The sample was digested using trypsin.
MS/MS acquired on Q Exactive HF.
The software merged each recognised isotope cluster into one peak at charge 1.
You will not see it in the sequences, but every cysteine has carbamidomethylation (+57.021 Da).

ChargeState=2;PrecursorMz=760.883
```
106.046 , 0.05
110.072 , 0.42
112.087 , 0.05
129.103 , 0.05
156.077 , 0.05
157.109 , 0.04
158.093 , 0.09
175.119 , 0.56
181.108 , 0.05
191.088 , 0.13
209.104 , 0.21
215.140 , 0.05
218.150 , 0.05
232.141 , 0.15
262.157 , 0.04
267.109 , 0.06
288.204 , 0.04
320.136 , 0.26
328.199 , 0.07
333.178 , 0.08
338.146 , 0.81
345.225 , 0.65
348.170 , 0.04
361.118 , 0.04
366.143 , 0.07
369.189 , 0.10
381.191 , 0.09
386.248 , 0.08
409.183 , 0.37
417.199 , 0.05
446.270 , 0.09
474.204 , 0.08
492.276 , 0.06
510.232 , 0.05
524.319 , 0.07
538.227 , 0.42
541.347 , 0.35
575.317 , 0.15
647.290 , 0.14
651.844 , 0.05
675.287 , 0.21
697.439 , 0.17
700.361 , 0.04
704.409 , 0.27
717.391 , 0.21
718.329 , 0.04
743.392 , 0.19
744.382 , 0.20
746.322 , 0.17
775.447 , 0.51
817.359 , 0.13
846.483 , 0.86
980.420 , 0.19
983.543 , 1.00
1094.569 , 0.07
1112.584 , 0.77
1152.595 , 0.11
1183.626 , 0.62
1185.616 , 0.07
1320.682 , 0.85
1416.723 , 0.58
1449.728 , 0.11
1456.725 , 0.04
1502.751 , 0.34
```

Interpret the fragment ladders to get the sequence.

Precursor record: m/z 760.883 | charge 2+ | neutral mass 1519.751 Da.

y series, read from the C-terminus, beginning at water plus a proton (19.018):
y1 175.119: +156.101 = R
y2 288.204: +113.085 = L/I
y3 345.225: +57.021 = G
y5 541.347: +196.122 = tentatively P + V, order unknown
y6 704.409: +163.062 = Y
y7 775.447: +71.038 = A
y8 846.483: +71.036 = A
y9 983.543: +137.060 = H
y10 1112.584: +129.041 = E
y11 1183.626: +71.042 = A
y12 1320.682: +137.056 = H
y13 1449.728: +129.046 = E
The last y ion falls 71.03 short of MH+, which corresponds to A

b ions, from the N-terminus, starting at a proton (1.007):
b ion 338.146: +337.139 = an open gap
b ion 409.183: +71.037 = A
b ion 538.227: +129.044 = E
b ion 675.287: +137.060 = H
b ion 746.322: +71.035 = A
b ion 817.359: +71.037 = A
b ion 980.420: +163.061 = Y

These singly charged ions give only part of the sequence: AEHAEHAAY(196.122 Da)GLR. Leu and Ile weigh the same, so both are written L.

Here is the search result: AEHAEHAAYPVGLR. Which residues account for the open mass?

Gap 196.122 -> PV (196.121)
Peptide mass: 1519.753 Da (calculated).

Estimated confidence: 0.99
Marked peaks: 175.12 y(1), 288.20 y(2), 345.23 y(3), 541.35 y(5), 704.41 y(6), 775.45 y(7), 846.48 y(8), 983.54 y(9), 492.28 y(9)²⁺, 1112.58 y(10), 1183.63 y(11), 1320.68 y(12), 1449.73 y(13), 338.15 b(3), 409.18 b(4), 538.23 b(5), 675.29 b(6), 746.32 b(7), 817.36 b(8), 980.42 b(9), 157.11 y(1)-H2O, 158.09 y(1)-NH3, 328.20 y(3)-NH3, 524.32 y(5)-NH3, 1094.57 y(10)-H2O, 651.84 y(12)-H2O²⁺, 320.14 b(3)-H2O, 381.19 a(4), 510.23 a(5), 647.29 a(6), 718.33 a(7), 181.11 internal-HA-CO, 209.10 internal-HA, 267.11 internal-EH, 110.07 Imm-H, 112.09 Imm-R-NH3